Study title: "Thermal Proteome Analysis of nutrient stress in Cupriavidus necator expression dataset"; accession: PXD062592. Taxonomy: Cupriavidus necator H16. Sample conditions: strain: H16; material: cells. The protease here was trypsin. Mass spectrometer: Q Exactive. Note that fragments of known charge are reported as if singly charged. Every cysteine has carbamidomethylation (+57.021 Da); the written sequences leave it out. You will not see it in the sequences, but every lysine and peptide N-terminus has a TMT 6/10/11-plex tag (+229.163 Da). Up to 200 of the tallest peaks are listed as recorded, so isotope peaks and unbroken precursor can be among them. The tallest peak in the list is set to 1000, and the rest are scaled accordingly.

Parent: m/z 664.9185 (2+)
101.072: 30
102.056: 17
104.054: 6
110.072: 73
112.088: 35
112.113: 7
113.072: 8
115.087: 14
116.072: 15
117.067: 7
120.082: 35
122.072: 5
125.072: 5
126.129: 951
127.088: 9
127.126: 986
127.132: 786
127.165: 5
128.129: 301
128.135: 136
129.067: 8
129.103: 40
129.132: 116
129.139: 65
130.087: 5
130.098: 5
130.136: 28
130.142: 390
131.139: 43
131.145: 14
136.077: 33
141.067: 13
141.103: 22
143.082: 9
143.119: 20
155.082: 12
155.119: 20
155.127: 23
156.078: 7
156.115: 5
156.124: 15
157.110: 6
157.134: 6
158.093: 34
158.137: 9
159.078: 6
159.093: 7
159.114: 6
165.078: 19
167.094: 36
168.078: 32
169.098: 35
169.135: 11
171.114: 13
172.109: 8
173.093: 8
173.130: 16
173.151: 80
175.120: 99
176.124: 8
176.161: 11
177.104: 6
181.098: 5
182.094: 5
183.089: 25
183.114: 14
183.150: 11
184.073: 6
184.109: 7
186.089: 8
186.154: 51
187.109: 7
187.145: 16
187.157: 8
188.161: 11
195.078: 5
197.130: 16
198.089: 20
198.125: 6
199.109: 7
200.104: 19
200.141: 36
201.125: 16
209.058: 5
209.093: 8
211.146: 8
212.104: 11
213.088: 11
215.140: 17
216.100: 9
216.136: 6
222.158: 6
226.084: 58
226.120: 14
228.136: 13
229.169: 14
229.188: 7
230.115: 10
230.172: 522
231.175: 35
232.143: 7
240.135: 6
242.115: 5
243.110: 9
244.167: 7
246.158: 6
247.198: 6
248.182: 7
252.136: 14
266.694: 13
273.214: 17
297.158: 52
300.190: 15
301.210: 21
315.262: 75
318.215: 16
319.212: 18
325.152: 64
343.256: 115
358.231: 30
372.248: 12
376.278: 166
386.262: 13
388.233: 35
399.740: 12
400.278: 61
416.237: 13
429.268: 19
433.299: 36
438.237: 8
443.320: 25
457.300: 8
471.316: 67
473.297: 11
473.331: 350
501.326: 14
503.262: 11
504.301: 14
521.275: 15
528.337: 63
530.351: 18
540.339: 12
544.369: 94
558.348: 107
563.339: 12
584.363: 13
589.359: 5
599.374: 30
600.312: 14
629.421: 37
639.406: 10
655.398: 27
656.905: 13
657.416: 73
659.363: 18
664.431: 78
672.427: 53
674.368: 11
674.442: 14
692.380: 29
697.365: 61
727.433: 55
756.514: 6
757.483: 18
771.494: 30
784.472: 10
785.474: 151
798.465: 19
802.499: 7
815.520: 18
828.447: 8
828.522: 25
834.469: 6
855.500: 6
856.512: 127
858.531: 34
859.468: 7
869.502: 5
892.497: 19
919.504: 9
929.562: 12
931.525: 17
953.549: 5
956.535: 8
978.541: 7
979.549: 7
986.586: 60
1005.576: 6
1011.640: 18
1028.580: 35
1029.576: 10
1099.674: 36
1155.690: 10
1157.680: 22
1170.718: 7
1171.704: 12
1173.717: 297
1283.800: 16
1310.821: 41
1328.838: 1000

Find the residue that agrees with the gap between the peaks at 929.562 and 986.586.
A gap of 57.024 fits glycine (G), residue mass 57.021.

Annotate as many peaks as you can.
101.072 -> imm. Q | 126.129 -> reporter | 127.126 -> reporter | 127.132 -> reporter | 128.129 -> reporter | 128.135 -> reporter | 129.132 -> reporter | 129.139 -> reporter | 130.136 -> reporter | 130.142 -> reporter | 131.139 -> reporter | 131.145 -> reporter | 198.089 -> int(GAS-H2O) | 216.100 -> int(GAS) | 230.172 -> cleaved tag | 231.175 -> cleaved tag isotope | 297.158 -> int(QAP) | 315.262 -> a1 | 343.256 -> b1 | 376.278 -> y1 | 400.278 -> b2 | 443.320 -> a3 | 471.316 -> b3 | 473.331 -> y2 | 530.351 -> a4 | 540.339 -> b4-H2O | 544.369 -> y3 | 558.348 -> b4 | 629.421 -> a5 | 639.406 -> b5-H2O | 655.398 -> y4-NH3 | 657.416 -> b5 | 672.427 -> y4 | 757.483 -> a6 | 771.494 -> y5 | 785.474 -> b6 | 828.522 -> a7 | 856.512 -> b7 | 858.531 -> y6 | 929.562 -> y7 | 986.586 -> y8 | 1328.838 -> parent

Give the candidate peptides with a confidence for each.
LGASVQAPK [99%]

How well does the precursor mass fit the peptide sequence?
A theoretical m/z of 664.9187 puts the error at -0.4 ppm.

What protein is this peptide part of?
NADH:flavin oxidoreductase / NADH oxidase family (H16_B1142, Q0K241), residues 341 to 349.

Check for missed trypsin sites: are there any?
Missed cleavages: none.